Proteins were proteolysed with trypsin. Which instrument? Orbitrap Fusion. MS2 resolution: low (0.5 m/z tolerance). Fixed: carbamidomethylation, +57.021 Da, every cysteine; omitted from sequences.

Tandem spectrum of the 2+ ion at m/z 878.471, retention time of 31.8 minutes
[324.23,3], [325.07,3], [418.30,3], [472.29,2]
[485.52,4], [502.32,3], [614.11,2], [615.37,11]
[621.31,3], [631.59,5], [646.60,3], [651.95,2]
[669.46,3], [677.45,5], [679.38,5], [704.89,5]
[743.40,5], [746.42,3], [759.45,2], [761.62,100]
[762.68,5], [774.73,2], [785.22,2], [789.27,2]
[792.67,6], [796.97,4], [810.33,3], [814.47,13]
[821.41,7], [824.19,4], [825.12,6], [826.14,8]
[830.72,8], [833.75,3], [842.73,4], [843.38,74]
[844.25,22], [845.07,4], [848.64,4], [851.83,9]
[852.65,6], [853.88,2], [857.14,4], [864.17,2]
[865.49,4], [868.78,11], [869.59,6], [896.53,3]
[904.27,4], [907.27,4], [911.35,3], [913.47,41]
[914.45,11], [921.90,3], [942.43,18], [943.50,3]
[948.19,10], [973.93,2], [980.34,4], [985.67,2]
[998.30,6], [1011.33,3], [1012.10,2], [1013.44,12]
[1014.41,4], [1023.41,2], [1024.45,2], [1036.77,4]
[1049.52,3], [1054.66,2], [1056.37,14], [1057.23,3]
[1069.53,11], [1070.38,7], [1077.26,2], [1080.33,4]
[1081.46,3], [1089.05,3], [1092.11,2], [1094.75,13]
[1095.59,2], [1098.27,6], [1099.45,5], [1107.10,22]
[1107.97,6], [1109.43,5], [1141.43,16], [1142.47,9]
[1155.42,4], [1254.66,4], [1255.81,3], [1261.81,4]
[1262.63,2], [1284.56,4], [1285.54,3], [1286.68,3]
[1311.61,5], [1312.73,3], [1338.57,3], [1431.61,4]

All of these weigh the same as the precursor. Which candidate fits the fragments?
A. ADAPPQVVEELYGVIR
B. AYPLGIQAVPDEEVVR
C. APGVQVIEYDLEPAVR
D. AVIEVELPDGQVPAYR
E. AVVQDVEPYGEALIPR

Final answer: B, AYPLGIQAVPDEEVVR. Totals of matched b and y ions: 7 for A, 15 for B, 4 for C, 3 for D and 3 for E.

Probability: 99%
Fragment ions:
746.42	y6
843.38	y7
942.43	y8
1013.44	y9
1141.43	y10
1311.61	y12
761.62	y14 2+
615.37	b6
743.40	b7
814.47	b8
913.47	b9
896.53	b9-NH3
844.25	y7 13C
914.45	b9 13C
943.50	y8 13C
1014.41	y9 13C
1142.47	y10 13C
1312.73	y12 13C